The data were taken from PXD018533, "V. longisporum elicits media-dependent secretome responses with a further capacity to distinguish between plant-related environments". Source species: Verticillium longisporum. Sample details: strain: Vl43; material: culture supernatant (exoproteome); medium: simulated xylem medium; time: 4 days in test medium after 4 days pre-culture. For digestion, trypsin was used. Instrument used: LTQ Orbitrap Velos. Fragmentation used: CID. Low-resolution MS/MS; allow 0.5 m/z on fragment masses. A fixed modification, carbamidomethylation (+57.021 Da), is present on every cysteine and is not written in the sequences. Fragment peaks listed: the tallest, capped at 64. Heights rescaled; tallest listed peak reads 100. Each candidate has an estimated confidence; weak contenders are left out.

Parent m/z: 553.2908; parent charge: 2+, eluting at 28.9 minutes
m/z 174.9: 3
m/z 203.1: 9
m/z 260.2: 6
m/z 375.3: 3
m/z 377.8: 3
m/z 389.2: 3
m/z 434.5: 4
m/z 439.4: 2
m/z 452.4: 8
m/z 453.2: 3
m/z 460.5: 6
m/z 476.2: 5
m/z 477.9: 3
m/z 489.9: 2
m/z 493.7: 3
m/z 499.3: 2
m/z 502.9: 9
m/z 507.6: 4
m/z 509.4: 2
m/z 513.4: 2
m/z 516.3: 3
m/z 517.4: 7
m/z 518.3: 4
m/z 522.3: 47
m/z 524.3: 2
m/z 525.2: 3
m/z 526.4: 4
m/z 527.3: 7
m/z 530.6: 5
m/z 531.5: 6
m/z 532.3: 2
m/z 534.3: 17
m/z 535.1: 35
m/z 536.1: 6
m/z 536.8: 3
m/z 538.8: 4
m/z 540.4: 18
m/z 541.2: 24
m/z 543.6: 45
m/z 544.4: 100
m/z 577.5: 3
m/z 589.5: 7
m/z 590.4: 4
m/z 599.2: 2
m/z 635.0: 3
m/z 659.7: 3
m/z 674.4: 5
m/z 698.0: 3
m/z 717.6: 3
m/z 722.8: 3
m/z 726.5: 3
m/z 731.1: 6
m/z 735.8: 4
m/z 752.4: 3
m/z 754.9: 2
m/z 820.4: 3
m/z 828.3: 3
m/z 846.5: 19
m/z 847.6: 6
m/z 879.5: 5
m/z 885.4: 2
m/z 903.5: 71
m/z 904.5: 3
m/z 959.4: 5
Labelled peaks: 389.2 is y3, 460.5 is y4, 674.4 is y6, 903.5 is y9, 452.4 is y9 2+, 502.9 is y10 2+, 203.1 is b2, 375.3 is b4, 959.4 is b10, 885.4 is y9-H2O, 527.3 is b6-H2O, 846.5 is y8 or b9, 544.4 is prec-H2O 2+, 904.5 is y9 iso1
Ranking:
#1 TTGN[+0.9840]GLTAELK (98%)
Modified residues: deamidation on N4
Formula: C46H80N12O19
Precursor error: +0.7 ppm
Matched intensity: 42%
Cleavages seen: 7 of 10
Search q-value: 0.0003
Neutral mass: 1104.567 Da